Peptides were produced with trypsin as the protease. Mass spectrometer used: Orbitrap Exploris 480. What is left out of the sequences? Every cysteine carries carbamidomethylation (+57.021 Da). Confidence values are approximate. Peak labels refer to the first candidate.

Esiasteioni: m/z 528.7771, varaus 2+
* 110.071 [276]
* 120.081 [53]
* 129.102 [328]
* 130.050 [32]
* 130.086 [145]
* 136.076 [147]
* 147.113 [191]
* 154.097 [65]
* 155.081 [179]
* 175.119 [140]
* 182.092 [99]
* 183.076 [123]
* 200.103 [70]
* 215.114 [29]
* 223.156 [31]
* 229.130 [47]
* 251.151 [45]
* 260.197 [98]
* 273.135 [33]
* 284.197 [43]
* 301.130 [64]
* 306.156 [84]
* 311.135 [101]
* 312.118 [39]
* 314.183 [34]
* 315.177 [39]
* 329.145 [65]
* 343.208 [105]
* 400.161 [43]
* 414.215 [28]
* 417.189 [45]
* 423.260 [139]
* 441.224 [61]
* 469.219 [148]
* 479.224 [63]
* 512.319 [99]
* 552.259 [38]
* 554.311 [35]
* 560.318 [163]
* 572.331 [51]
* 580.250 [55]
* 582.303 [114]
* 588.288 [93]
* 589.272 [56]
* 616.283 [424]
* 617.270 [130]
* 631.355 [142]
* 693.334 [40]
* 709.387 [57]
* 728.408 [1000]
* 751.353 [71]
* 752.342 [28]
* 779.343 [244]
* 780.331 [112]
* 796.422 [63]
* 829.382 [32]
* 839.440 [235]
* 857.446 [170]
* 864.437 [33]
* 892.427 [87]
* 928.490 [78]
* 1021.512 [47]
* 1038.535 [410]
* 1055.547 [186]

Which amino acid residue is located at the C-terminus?
Lysine [K].

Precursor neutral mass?
1055.540 Da, from (m/z − 1.00728) × 2.

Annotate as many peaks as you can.
147.113 -> y1; 260.197 -> y2; 423.260 -> y3; 560.318 -> y4; 631.355 -> y5; 728.408 -> y6; 857.446 -> y7; 928.490 -> y8; 200.103 -> b2; 329.145 -> b3; 129.102 -> y1-H2O; 130.086 -> y1-NH3; 839.440 -> y7-H2O; 182.092 -> b2-H2O; 183.076 -> b2-NH3; 311.135 -> b3-H2O; 312.118 -> b3-NH3; 479.224 -> b5-H2O; 616.283 -> b6-H2O; 617.270 -> b6-NH3; 779.343 -> b7-H2O; 780.331 -> b7-NH3; 892.427 -> b8-H2O; 273.135 -> internal HY-CO; 301.130 -> internal HY; 306.156 -> internal PAH; 414.215 -> internal HYL; 469.219 -> internal PAHY; 582.303 -> internal PAHYL; 110.071 -> immonium H; 136.076 -> immonium Y

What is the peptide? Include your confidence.
QAEPAHYLK
P(correct): 99%

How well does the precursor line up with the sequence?
Calculated m/z 528.7773 implies an error of -0.3 ppm.

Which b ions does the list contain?
b2 and b3.